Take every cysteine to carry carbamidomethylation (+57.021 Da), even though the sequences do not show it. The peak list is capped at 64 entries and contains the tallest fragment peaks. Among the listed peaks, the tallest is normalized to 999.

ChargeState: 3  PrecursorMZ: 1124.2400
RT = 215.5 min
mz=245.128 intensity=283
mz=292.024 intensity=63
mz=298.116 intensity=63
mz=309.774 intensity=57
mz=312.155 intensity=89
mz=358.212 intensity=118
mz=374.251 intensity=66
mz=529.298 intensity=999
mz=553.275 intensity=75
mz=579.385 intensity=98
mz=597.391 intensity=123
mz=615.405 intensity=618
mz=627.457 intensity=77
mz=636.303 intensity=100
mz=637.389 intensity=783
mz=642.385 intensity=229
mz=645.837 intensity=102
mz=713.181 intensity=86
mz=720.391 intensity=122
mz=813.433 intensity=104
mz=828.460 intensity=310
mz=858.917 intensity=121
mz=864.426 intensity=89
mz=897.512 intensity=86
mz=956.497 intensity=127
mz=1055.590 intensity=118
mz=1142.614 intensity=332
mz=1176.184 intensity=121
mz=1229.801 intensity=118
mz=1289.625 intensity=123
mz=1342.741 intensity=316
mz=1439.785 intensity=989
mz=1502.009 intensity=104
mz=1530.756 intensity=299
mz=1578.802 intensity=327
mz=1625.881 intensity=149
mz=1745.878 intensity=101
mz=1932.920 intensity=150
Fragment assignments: internal-PF 245.128; internal-PDV 312.155; internal-PFL 358.212; y5 529.298; internal-PFLYD 636.303; y6 642.385; y13 2+ 720.391; y14 2+ 813.433; y7 828.460; b15-H2O 2+ 864.426; y9 1055.590; y10 1142.614; y12 1342.741; y13 1439.785; y14 1625.881; b15 1745.878
Interpretation: NTPFLYDLVMTHALEWPSLSVQWLPDVAK (90%)
Chemical formula: C159H236N36O43S | Theoretical neutral mass: 3369.7108 Da | Error: -3.7 ppm | Protein match: Probable histone-binding protein lin-53 (lin-53, P90916) | Protein positions: 24-52 | Taxon: Caenorhabditis elegans | Observed mass: 3369.698 Da | Order not fixed by the main ion series: N1-E15, S18-L19, V21-Q22, P25-K29

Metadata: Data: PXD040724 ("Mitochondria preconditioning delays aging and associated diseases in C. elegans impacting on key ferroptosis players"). Sample species: Caenorhabditis elegans. About 4000 worms per sample lysed with a TissueLyser II, in-solution tryptic digestion, micro-SPE clean-up, LC-MS/MS on a Q Exactive. Sample details: material: whole worms; extract: tryptic digest of worm lysate. Protein digestion was performed with trypsin. Instrument = Q Exactive.